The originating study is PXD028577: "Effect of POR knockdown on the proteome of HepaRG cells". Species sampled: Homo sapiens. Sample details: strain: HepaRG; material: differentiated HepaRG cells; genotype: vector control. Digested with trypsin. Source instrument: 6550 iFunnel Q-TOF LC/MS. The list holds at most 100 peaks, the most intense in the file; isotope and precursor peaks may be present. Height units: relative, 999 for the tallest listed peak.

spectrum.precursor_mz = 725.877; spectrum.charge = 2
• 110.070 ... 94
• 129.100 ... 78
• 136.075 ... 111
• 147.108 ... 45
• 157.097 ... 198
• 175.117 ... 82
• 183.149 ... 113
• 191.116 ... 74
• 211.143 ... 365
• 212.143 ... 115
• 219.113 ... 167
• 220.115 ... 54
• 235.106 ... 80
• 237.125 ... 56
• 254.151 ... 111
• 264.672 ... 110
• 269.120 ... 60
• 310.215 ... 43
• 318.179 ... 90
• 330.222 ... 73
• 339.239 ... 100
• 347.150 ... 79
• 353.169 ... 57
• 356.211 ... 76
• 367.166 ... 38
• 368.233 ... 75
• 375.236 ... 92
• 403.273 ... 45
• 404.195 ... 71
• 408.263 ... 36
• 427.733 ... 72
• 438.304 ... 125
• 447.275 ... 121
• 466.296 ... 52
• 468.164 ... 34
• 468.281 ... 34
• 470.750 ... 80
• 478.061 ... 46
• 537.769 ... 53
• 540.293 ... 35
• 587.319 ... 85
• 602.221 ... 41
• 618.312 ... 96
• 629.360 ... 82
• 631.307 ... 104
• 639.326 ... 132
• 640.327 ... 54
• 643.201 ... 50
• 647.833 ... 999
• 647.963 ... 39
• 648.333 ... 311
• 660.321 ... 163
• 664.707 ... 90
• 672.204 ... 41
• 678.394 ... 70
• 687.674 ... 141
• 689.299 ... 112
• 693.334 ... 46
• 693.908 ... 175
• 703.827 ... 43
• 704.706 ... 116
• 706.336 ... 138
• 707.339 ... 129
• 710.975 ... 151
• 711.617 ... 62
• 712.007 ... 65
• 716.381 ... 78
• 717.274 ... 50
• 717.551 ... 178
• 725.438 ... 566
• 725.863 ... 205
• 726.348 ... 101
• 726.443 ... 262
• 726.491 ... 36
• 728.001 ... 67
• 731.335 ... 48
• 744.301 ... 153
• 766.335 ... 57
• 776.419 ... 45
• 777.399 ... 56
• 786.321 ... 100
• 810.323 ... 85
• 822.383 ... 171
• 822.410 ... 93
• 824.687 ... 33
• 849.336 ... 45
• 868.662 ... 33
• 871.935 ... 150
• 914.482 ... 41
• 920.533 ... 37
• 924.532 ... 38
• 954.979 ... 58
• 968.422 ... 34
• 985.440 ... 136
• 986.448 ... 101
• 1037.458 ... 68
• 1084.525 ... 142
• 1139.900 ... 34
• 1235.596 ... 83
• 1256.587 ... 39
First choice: GVPLVYEAFNWR - 0.99
Elemental formula: C70H99N17O17 | Calculated monoisotopic mass: 1449.7405 Da | Bonds covered: 7 of 11 | Source protein: Phosphoenolpyruvate carboxykinase [GTP], mitochondrial (PCK2, Q16822) | Species: Homo sapiens | Neutral mass: 1449.739 Da | Residues the ladder does not order: G1-V2, A8-W11
Interpreted peaks: 129.100 = a2, 136.075 = Imm-Y, 157.097 = b2, 175.117 = y1, 254.151 = b3, 438.304 = a5, 466.296 = b5, 629.360 = b6, 639.326 = y10-NH3++, 647.833 = y10++, 648.333 = y10++ isotope, 693.334 = y5, 822.383 = y6, 968.422 = y7-NH3, 985.440 = y7, 986.448 = y7 isotope, 1084.525 = y8